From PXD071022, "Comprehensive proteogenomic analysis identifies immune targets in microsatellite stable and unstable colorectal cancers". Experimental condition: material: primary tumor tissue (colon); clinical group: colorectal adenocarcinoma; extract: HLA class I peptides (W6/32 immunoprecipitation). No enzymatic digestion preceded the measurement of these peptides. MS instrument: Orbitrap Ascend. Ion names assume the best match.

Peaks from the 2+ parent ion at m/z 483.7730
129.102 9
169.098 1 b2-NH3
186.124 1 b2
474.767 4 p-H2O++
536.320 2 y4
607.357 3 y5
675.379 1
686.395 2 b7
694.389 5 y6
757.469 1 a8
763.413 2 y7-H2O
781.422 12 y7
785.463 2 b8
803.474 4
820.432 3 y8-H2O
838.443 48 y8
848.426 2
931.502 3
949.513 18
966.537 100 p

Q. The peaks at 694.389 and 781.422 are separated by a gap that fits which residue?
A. They sit 87.033 apart, and that matches serine (S) (residue mass 87.032).

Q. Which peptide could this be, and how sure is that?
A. KGSSAVRVY
Reliability: 99%

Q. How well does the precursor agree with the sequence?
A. Taking 483.7720 as the calculated m/z, the error equals +2.1 ppm.

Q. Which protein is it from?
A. Interferon regulatory factor 1 (IRF1, P10914), residues 101 to 109.

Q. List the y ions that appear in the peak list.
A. y4, y5, y6, y7 and y8.

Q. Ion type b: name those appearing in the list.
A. b2, b7 and b8.